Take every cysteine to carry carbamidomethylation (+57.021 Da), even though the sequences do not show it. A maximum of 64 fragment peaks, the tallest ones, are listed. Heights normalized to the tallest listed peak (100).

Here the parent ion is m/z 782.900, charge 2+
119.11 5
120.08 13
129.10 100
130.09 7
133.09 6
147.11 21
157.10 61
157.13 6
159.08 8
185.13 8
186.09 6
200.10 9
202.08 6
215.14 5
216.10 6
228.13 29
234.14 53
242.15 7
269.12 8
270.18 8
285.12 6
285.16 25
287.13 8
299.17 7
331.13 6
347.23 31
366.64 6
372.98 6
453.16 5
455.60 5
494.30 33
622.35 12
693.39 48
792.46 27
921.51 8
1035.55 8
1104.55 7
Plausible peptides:
* (+43.01)-IAGGTSNEVAQFLSK [very high]
Modifications: carbamylation on the N-terminus
Theoretical neutral mass: 1563.7893 Da
Intensity explained: 87%
Cleavages seen: 12 of 14
From protein: Epithelial splicing regulatory protein 1 (ESRP1, Q6NXG1)
Protein positions: 308-322
Taxon: Homo sapiens
Precursor neutral mass: 1563.785 Da
Explained peaks:
119.11 5 unknown
120.08 13 imm(F)
129.10 100 a1
130.09 7 y1-17
133.09 6 unknown
147.11 21 y1
157.10 61 b1
157.13 6 unknown
159.08 8 int(GT)
185.13 8 unknown
186.09 6 int(AGG)
200.10 9 int(AQ)
202.08 6 int(SN)
215.14 5 unknown
216.10 6 int(GGT)
228.13 29 b2
234.14 53 y2
242.15 7 unknown
269.12 8 unknown
270.18 8 unknown
285.12 6 unknown
285.16 25 b3
287.13 8 int(AGGT)
299.17 7 int(VAQ)
331.13 6 int(SNE)
347.23 31 y3
366.64 6 unknown
372.98 6 unknown
453.16 5 unknown
455.60 5 unknown
494.30 33 y4
622.35 12 y5
693.39 48 y6
792.46 27 y7
921.51 8 y8
1035.55 8 y9
1104.55 7 y10-18

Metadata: Biological source: Homo sapiens. Recorded for this sample: material: lung tissue; clinical group: lung squamous cell carcinoma tumor; method: label-free LC-MS/MS, Q Exactive, basic reversed-phase fractionation; fraction: bRPLC fraction 11. Protease for the digest: trypsin. Fragmentation mode: HCD.